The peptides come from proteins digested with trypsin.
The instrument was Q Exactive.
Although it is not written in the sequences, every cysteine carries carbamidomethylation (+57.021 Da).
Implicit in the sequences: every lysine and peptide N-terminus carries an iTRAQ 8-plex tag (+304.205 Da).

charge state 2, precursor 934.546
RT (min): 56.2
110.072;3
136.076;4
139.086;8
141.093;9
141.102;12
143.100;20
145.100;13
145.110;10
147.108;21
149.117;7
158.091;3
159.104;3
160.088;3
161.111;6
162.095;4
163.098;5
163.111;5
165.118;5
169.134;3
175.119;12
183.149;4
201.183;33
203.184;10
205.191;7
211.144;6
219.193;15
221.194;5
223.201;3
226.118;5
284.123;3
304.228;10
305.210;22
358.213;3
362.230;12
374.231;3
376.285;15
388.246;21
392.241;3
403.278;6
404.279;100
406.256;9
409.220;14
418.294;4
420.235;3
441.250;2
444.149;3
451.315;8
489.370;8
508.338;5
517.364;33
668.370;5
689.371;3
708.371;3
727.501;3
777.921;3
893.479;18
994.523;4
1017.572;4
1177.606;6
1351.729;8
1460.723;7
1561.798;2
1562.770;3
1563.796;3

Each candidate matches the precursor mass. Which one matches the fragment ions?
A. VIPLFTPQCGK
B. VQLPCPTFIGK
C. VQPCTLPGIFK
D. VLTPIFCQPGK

VIPLFTPQCGK (A). Matched b and y ions: 9 for A, 3 for B, 2 for C and 6 for D.

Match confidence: secure, 99%
Assignments: 451.315 is y1; 508.338 is y2; 668.370 is y3; 893.479 is y5; 994.523 is y6; 1351.729 is y9; 404.279 is b1; 517.364 is b2; 727.501 is b4; 376.285 is a1; 489.370 is a2; 358.213 is internal PLF; 305.210 is cleaved tag